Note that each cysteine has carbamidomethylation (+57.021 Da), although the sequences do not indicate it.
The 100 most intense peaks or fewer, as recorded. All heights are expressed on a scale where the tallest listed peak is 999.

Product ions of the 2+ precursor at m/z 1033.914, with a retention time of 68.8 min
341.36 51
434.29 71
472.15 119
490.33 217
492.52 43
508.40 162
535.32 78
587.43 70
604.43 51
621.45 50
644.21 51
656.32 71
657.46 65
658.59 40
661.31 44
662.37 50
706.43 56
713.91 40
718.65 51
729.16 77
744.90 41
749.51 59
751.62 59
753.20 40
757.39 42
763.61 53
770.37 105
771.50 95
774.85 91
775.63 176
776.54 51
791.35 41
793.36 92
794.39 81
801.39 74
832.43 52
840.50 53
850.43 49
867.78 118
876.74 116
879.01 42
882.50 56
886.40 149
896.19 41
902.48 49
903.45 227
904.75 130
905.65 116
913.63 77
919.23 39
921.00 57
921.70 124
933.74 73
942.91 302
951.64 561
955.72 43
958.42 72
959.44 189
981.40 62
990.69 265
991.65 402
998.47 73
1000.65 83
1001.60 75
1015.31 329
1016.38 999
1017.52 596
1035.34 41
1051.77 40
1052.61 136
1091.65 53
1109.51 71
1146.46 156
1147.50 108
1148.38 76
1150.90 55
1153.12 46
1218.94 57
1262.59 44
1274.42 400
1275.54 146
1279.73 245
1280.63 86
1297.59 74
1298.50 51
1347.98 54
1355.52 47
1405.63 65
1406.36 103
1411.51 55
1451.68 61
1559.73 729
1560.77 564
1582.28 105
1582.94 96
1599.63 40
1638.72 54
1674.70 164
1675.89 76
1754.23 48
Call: EEK(+6.02)DPGMGAMGGMGGGMGGGMF
Probability: 99%
Chemical formula: C76[13C]6H129N23O29S5 | Theoretical neutral mass: 2065.8131 Da | Explained intensity: 45% | From protein: 60 kDa heat shock protein, mitochondrial (Hspd1, P63038) | Protein positions: 552-573
Fragment matches:
mz,ion
1559.73,y18
1560.77,y18 isotope
951.64,b21^2+
1274.42,y15
1015.31,y12
1279.73,b13-H2O
903.45,b9-H2O
490.33,b4-H2O
775.63,b7-H2O
1674.70,y19
508.40,b4
1146.46,y13
1275.54,y15 isotope
1052.61,b10
921.70,b9
1147.50,y13 isotope
770.37,y9
793.36,b7
1675.89,y19 isotope
1297.59,b13
958.42,y11
656.32,y7
1109.51,b11
587.43,b5-H2O
1405.63,y16
1451.68,b16-NH3
1411.51,b15
1638.72,b18-H2O
1091.65,b11-H2O
832.43,b8-H2O
1298.50,b13 isotope
662.37,b6
850.43,b8
1599.63,b17

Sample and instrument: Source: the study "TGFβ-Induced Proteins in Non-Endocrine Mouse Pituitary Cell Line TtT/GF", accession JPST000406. organism=Mus musculus. The study asks which proteins are induced by TGFβ in the mouse pituitary cell line TtT/GF, which has folliculostellate and pericyte-like properties. SILAC was used: vehicle-treated cells in light medium were mixed with heavy-labelled cells treated with TGFβ or with the TGFβ receptor I inhibitor SB431542, in three experiments, with fractionated samples measured twice. The sample: strain: TtT/GF; material: cultured cells; silac mix: vehicle (light) and TGFβ (heavy); fraction: fraction 1. Digestion: trypsin. Which instrument? LTQ Orbitrap. Expect fragment mass errors of up to 0.5 m/z.